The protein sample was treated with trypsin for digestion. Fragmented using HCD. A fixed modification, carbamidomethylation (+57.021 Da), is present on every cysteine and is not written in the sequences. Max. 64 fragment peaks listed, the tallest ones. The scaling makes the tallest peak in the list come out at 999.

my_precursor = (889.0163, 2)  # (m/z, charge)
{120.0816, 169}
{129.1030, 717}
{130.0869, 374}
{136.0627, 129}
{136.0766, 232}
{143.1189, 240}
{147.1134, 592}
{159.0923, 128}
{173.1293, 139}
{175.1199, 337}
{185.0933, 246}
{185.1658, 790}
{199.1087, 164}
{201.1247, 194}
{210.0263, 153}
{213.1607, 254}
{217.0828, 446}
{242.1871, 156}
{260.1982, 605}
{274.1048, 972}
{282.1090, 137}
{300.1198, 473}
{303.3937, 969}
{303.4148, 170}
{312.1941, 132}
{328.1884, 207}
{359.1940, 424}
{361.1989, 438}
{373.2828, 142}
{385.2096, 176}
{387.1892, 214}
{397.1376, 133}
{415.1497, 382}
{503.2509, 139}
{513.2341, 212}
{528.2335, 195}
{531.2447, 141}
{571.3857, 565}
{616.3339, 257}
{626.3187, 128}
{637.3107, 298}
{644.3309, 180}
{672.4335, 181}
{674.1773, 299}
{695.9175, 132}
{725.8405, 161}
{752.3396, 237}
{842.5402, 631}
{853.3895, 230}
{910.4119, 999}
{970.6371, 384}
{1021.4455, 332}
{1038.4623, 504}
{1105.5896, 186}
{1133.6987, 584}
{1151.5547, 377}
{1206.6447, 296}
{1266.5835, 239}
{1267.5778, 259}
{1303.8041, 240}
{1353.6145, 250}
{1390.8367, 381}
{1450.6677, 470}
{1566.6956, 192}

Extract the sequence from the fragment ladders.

Since the precursor at m/z 889.0163 has charge 2+, its neutral mass is 1776.018 Da.

The y ions, taken from the C-terminus, build up from water plus a proton (19.018):
y1 147.1134: +128.0956 = K
y2 260.1982: +113.0848 = L/I
y3 373.2828: +113.0846 = L/I
y5 571.3857: +198.1029 = a gap (could be P + T, in either order)
y6 672.4335: +101.0478 = T
y8 842.5402: +170.1067 = a gap (could be A + V, or G + L/I, in either order)
y9 970.6371: +128.0969 = K
y10 1133.6987: +163.0616 = Y
y12 1303.8041: +170.1054 = a gap (could be A + V, or G + L/I, in either order)
y13 1390.8367: +87.0326 = S
Going from the last y ion to the whole peptide (MH+): 386.19 = an unresolved gap

b series, N-terminal residue first, counted from a proton (1.007):
b2 217.0828: +216.0755 = a gap (could be D + T, or E + S, in either order)
b3 274.1048: +57.0220 = G
b4 387.1892: +113.0844 = L/I
b6 531.2447: +144.0555 = a gap (could be G + S, in either order)
b7 644.3309: +113.0862 = L/I
b ion 1105.5896: +461.2587 = an unresolved gap
b ion 1206.6447: +101.0551 = T

Between the cleavages of b 531.2447 and y 1303.8041, by the precursor mass: 57.02 = G

The steps fix [gap 216.0755]GLSGLYK[gap 170.1067]T[gap 198.1029]LLK, where a mass stands for residues that they leave open. Each L may be isoleucine.

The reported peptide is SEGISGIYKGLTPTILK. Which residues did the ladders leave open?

SE accounts for the 216.0755 gap (calc. 216.075).
GL accounts for the 170.1067 gap (calc. 170.106).
PT accounts for the 198.1029 gap (calc. 198.100).
Peptide mass: 1776.003 Da (calculated).

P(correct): 99%
Fragment ions:
129.1030	y1-H2O
130.0869	y1-NH3
136.0766	immonium Y
147.1134	y1
217.0828	b2
242.1871	y2-H2O
260.1982	y2
274.1048	b3
312.1941	LTP internal
359.1940	a4
373.2828	y3
387.1892	b4
503.2509	a6
513.2341	b6-H2O
531.2447	b6
571.3857	y5
616.3339	a7
626.3187	b7-H2O
644.3309	b7
672.4335	y6
695.9175	y13²⁺
842.5402	y8
970.6371	y9
1105.5896	b11
1133.6987	y10
1206.6447	b12
1303.8041	y12
1390.8367	y13
Likely co-fragmented peptide: LVDPSDLQGTDFEWR, 2+, precursor 889.43. Ions: y1 175.1199, b2 213.1607, b3 328.1884, y2 361.1989, y4 637.3107, y5 752.3396, y6 853.3895, y7 910.4119, y8 1038.4623, y9 1151.5547, y10 1266.5835, y11 1353.6145, y12 1450.6677